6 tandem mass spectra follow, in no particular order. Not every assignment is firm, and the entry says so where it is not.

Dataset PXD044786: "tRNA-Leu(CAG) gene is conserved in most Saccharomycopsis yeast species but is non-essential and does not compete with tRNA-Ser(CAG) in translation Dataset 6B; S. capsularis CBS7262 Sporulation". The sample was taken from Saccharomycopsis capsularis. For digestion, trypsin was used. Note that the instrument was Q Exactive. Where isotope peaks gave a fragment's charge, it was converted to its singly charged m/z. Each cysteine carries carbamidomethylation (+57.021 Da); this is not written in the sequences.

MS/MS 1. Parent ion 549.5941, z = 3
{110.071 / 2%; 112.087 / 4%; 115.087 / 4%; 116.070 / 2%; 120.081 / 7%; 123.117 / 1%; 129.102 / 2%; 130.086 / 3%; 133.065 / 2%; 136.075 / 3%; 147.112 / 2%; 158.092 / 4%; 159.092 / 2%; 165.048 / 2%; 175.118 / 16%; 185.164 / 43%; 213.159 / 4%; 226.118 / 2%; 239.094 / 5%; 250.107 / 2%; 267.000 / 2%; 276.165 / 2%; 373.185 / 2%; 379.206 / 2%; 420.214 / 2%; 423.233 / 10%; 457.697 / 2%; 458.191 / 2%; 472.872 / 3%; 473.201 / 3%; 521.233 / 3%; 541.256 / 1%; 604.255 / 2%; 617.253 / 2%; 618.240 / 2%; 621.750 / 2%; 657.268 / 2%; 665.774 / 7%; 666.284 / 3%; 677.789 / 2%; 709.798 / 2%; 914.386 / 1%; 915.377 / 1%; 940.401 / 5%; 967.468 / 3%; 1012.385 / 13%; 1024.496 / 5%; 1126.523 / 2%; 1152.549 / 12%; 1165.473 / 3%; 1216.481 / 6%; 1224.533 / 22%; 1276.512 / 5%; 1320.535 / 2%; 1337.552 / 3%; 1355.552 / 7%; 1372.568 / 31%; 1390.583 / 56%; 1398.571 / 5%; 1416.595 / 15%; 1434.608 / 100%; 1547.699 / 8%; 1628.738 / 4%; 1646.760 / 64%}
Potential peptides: no confident match
Precursor neutral mass: 1645.760 Da

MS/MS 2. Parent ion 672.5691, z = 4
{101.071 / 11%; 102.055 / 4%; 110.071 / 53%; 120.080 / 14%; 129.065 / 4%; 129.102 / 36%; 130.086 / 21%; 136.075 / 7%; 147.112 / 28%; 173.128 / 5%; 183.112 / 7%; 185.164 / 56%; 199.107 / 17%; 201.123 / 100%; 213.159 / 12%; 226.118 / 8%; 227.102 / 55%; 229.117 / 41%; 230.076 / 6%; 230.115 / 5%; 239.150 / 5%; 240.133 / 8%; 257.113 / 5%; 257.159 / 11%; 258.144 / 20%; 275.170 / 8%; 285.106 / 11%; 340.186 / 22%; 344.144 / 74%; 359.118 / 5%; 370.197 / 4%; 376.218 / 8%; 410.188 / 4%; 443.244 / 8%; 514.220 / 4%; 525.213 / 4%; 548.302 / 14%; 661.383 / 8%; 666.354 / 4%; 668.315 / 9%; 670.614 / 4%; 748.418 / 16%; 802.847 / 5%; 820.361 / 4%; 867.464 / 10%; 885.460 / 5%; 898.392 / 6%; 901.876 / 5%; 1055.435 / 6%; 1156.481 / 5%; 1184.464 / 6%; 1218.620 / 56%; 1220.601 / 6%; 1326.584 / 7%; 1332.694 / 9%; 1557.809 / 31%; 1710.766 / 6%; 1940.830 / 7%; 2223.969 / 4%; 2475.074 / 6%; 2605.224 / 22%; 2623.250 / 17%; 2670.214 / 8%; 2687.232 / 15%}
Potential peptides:
1. VINDEFGIEEGLM(+15.99)TTVHSITATQK with a calcium ion in place of two protons (+37.947 Da) (unlocalised)	40%
Precursor neutral mass: 2686.247 Da
Labelled peaks: y1 147.112, y2 275.170, y3 376.218, y5 548.302, y6 661.383, y7 748.418, y8^2 443.244, y22 2475.074, b2 213.159, b9 1055.435, b10 1184.464, y1-H2O 129.102, y1-NH3 130.086, y2-H2O 257.159, y2-NH3 258.144, y8-H2O 867.464, b20-NH3 2223.969, a2 185.164, a10 1156.481, precursor-NH3^4 668.315, precursor 2687.232, immonium Q 101.071, immonium E 102.055, immonium H 110.071, immonium F 120.080

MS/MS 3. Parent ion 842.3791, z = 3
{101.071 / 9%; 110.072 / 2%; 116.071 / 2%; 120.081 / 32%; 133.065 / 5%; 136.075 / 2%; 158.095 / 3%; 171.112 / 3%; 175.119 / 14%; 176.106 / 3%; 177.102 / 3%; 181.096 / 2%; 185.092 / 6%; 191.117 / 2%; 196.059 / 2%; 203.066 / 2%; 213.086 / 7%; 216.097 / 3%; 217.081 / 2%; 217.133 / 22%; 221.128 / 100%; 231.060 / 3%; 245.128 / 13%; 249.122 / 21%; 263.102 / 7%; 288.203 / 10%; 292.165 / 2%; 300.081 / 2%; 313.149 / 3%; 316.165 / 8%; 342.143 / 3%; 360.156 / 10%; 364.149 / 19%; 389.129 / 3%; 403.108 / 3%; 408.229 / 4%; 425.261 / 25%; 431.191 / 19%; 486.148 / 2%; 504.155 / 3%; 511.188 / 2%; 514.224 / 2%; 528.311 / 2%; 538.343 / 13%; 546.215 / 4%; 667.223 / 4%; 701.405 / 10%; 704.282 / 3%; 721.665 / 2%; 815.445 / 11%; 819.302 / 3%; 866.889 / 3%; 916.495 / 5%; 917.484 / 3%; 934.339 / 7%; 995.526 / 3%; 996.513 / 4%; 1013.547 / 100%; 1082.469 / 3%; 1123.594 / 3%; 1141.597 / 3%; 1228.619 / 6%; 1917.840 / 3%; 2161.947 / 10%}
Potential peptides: none found
Precursor neutral mass: 2524.115 Da

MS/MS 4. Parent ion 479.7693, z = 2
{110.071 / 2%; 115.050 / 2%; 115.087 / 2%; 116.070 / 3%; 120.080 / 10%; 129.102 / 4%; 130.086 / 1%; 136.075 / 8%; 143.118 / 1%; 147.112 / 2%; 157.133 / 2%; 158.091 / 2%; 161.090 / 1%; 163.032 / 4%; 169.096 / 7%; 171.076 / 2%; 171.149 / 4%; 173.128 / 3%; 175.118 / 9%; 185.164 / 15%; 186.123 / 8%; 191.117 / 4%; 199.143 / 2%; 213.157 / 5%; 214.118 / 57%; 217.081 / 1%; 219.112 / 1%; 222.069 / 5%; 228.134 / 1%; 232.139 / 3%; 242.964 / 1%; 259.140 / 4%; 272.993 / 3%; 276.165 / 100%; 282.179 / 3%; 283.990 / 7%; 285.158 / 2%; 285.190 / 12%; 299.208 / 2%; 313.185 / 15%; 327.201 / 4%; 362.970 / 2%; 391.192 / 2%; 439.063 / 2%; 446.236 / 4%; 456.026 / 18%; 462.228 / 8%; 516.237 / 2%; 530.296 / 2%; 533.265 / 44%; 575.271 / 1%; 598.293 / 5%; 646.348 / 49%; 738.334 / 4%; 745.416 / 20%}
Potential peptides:
1. GGVVIAADTR	99%
Share of listed intensity explained: 74%
Precursor neutral mass: 957.524 Da
Labelled peaks: y1 175.118, y2 276.165, y3 391.192, y4 462.228, y5 533.265, y6 646.348, y7 745.416, b2 115.050, b3 214.118, b4 313.185, y1-NH3 158.091, y2-NH3 259.140, y5-NH3 516.237, a3 186.123, a4 285.190, int VV-CO 171.149, int VI-CO 185.164, int VV 199.143, int VI 213.157, int DT 217.081

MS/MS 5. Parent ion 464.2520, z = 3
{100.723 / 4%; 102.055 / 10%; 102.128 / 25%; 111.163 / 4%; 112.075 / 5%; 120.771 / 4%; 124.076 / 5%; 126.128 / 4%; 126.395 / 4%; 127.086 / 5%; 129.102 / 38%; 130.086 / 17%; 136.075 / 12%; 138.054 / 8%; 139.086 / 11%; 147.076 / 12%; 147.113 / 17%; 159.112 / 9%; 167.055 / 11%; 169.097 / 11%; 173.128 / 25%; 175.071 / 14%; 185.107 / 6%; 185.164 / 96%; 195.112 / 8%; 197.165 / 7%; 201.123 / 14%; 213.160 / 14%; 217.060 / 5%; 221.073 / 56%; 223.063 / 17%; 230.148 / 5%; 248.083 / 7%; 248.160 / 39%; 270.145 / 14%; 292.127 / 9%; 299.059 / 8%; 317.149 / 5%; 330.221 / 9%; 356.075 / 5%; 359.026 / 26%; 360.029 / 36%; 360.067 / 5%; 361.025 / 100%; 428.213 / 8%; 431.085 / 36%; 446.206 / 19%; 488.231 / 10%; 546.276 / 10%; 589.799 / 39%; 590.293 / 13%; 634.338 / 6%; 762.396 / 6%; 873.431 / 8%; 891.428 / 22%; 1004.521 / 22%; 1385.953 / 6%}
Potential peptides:
1. IVSSIEQKE(+14.02)ESK	15%
2. IVSSIEQKEE(+14.02)SK	15%
The site of the modification is ambiguous.
Precursor neutral mass: 1389.734 Da
Labelled peaks for the leading candidate: y1 147.113, y5 634.338, y6 762.396, y7 891.428, y8 1004.521, y9^2 546.276, y10^2 589.799, b2 213.160, y1-H2O 129.102, y1-NH3 130.086, y4-H2O 488.231, y7-H2O 873.431, a2 185.164, immonium E 102.055

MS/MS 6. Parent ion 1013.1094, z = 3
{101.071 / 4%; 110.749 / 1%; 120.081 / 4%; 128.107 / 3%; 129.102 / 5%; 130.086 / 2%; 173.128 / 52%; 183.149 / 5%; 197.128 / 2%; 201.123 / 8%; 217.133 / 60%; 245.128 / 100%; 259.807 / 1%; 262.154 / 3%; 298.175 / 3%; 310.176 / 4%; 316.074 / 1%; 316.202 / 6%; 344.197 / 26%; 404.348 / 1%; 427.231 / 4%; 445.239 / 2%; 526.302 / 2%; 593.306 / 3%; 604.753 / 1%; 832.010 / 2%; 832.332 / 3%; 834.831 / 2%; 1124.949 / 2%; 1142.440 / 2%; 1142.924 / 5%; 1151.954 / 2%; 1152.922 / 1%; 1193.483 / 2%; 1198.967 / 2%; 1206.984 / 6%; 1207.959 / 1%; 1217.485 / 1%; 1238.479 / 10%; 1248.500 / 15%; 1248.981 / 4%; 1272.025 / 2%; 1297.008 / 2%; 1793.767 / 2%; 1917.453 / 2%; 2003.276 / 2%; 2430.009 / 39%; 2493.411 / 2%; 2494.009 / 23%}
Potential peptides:
1. TVPFVPISGWNGDNM(+15.99)IEASTNCPWYK, carrying a calcium ion in place of two protons (+37.947 Da) at an undetermined site	35%
Precursor neutral mass: 3036.306 Da
Labelled peaks: y2 310.176, y4 593.306, y19^2 1142.440, y21 2494.009, b2 201.123, b3 298.175, b4 445.239, y1-H2O 129.102, y1-NH3 130.086, y21-CH4SO 2430.009, b4-H2O 427.231, b5-H2O 526.302, a2 173.128, int VPF 344.197, immonium F 120.081